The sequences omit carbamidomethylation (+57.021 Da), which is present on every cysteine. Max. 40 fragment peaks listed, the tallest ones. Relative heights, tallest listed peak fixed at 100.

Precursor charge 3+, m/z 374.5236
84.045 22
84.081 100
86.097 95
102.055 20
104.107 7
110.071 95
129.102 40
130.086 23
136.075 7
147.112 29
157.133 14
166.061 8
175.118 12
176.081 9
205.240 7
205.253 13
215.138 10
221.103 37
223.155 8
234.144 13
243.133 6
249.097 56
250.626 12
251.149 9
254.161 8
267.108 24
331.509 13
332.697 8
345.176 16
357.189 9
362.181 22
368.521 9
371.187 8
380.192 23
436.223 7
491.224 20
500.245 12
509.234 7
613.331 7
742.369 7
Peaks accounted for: 147.11 y1 +K | 234.14 y2 +S | 500.25 y4 +HE | 250.63 y4^2 | 613.33 y5 +L | 742.37 y6 +Q(+0.98) | 331.51 y8^3 +HI | 267.11 b2 +EH | 380.19 b3 +I | 509.23 b4 +Q(+0.98) | 129.10 y1-18 | 130.09 y1-17 | 345.18 y3-18 | 249.10 b2-18 | 362.18 b3-18 | 491.22 b4-18 | 371.19 b6-18^2 | 102.06 a1 | 368.52 prec-18^3 | 215.14 internal-IQ(+0.98)-28 | 223.16 internal-HI-28 | 243.13 internal-IQ(+0.98) | 251.15 internal-HI | 84.05 imm. E-18 | 84.08 imm. K-17 | 86.10 imm. L/I | 110.07 imm. H
Suggested sequence: EHIQ(+0.98)LHESK (almost certain, 99%)
Elemental formula: C48H76N14O17
Theoretical neutral mass: 1120.5513 Da
Precursor error: -2.1 ppm
Cleavages seen: 7 of 8
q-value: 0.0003
From protein: Glycogen debranching enzyme (Agl, F8VPN4)
Protein positions: 808-816
Neutral mass: 1120.549 Da

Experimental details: The sample material stems from Mus musculus. Experimental condition: treatment: anti-MCCA antibody pull-down. Enzyme: trypsin. For these measurements the instrument was Q Exactive and fragmentation was done by HCD.